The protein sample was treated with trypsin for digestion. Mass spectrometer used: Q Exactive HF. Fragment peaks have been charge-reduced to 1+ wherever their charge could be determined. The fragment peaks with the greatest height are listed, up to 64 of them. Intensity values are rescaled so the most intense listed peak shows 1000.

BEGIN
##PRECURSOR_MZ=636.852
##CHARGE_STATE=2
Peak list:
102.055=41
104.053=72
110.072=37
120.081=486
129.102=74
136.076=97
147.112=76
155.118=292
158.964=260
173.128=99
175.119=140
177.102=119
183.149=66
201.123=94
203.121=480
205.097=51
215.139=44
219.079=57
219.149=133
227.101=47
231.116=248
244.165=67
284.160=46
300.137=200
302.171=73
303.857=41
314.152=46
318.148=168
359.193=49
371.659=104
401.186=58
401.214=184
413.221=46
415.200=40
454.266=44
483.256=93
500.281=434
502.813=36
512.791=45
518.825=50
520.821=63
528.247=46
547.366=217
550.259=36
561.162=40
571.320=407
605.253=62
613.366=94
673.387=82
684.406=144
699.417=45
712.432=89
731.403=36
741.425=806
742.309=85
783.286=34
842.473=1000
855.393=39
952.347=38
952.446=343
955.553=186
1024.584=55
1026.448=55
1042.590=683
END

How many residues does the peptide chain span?
A total of 12 residues.

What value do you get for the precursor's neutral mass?
1271.689 Da, found by subtracting 1.00728 from the m/z and multiplying the difference by 2.

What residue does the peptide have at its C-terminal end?
Arginine, symbol R.

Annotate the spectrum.
m/z 175.119: y(1) +R
m/z 500.281: y(4) +PEV
m/z 571.320: y(5) +A
m/z 684.406: y(6) +L
m/z 741.425: y(7) +G
m/z 842.473: y(8) +T
m/z 955.553: y(9) +L
m/z 1042.590: y(10) +S
m/z 231.116: b(2) +VM
m/z 318.148: b(3) +S
m/z 483.256: y(4)-NH3
m/z 1024.584: y(10)-H2O
m/z 512.791: y(10)-H2O(2+)
m/z 300.137: b(3)-H2O
m/z 413.221: b(4)-H2O
m/z 203.121: a(2)
m/z 173.128: internal SL-CO
m/z 201.123: internal SL
m/z 215.139: internal LT
m/z 219.079: internal MS
m/z 227.101: internal PE
m/z 284.160: internal SLT-H2O
m/z 302.171: internal SLT
m/z 359.193: internal SLTG
m/z 102.055: E immonium
m/z 104.053: M immonium

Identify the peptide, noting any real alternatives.
VMSLTGLAPEVR
How sure: 0.99

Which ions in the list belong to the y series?
y1, y4, y5, y6, y7, y8, y9 and y10.

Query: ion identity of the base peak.
The ion y(8) gives the peak at m/z 842.473; it corresponds to the last 8 residues (TGLAPEVR), charge 1+.

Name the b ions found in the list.
b2 and b3.

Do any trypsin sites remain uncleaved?
No, none.